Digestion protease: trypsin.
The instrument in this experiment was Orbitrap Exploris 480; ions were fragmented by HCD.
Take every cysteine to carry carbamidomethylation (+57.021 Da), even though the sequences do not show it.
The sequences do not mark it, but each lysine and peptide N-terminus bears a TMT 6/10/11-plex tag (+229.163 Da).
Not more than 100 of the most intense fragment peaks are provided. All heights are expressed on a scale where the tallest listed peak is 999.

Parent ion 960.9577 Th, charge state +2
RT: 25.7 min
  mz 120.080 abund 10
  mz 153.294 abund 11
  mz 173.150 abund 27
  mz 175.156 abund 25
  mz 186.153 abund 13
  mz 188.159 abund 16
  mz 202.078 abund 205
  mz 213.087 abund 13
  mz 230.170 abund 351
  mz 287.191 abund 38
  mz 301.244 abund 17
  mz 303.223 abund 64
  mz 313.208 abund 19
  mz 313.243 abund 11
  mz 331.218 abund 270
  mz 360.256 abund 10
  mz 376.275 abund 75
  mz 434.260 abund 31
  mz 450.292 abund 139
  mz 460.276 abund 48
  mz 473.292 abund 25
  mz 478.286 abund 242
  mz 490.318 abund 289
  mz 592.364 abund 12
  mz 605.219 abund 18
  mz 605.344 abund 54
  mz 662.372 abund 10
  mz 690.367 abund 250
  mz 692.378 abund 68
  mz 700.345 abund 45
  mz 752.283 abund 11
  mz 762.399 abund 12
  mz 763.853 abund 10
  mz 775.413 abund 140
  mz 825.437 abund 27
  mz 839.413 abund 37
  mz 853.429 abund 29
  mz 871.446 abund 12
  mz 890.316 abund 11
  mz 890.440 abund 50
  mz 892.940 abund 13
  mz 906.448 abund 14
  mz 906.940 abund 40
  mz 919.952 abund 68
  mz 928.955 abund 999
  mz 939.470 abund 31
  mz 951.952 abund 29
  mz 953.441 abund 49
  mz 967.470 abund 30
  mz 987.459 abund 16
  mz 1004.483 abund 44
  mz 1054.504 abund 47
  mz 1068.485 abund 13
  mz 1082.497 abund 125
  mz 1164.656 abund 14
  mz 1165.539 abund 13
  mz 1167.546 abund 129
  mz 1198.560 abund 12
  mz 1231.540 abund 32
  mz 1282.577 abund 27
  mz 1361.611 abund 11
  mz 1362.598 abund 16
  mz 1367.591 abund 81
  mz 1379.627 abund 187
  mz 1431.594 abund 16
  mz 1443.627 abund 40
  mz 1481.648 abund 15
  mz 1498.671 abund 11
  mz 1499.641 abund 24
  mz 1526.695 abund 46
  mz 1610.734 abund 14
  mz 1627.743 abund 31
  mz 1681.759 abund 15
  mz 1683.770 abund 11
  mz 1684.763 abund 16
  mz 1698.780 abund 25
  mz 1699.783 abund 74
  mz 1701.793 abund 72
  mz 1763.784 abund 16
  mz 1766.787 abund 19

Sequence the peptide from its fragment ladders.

The 2+ precursor at m/z 960.9577 corresponds to a neutral mass of 1919.901 Da.

y series, read from the C-terminus, beginning at water plus a proton (19.018):
y1 376.275: +357.257 = K(+229.16)
y2 490.318: +114.043 = N
y3 605.344: +115.026 = D
y4 692.378: +87.034 = S
y5 839.413: +147.035 = M(+15.99)
y7 1068.485: +229.072 = a gap that may be D + N (this step gives no order)
y8 1231.540: +163.055 = Y
y10 1443.627: +212.087 = a gap that may be D + P (this step gives no order)
End of the y ladder to MH+: 477.28 = a gap that may be F + T, after taking off the terminal +229.16 (this step gives no order)

Reading from the N-terminal end, the b series starts at a proton (1.007):
b1 331.218: +330.211 = T with the terminal +229.16
b2 478.286: +147.068 = F
b4 690.367: +212.081 = a gap that may be D + P (this step gives no order)
b5 853.429: +163.062 = Y
b6 967.470: +114.041 = N
b7 1082.497: +115.027 = D
b? 1431.594: +349.097 = residues not identified by this step
Mass difference, last b ion to MH+ minus H2O: 471.30 = a gap that may be K(+229.16) + N (this step gives no order)

Combined: TF{212.081}YNDM[Oxidation]SDNK. These steps give only the mass of each gap.

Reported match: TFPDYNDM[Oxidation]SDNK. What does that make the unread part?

212.081 Da is PD, whose residues add up to 212.080.
Total: 1919.898 Da calculated, 1919.901 Da from the precursor.

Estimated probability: 0.99
Explained peaks: 376.275 -> y1; 490.318 -> y2; 605.344 -> y3; 692.378 -> y4; 839.413 -> y5; 1068.485 -> y7; 1231.540 -> y8; 1443.627 -> y10; 331.218 -> b1; 478.286 -> b2; 690.367 -> b4; 853.429 -> b5; 967.470 -> b6; 1082.497 -> b7; 1431.594 -> b10; 473.292 -> y2-NH3; 775.413 -> y5-CH4SO; 890.440 -> y6-CH4SO; 1004.483 -> y7-CH4SO; 1167.546 -> y8-CH4SO; 1282.577 -> y9-CH4SO; 1379.627 -> y10-CH4SO; 1526.695 -> y11-CH4SO; 460.276 -> b2-H2O; 1165.539 -> b8-CH4SO; 1367.591 -> b10-CH4SO; 303.223 -> a1; 450.292 -> a2; 662.372 -> a4; 825.437 -> a5; 939.470 -> a6; 1054.504 -> a7; 928.955 -> p-CH4SO^2+; 951.952 -> p-H2O^2+; 605.219 -> internal PDYND; 120.080 -> imm F; 230.170 -> whole tag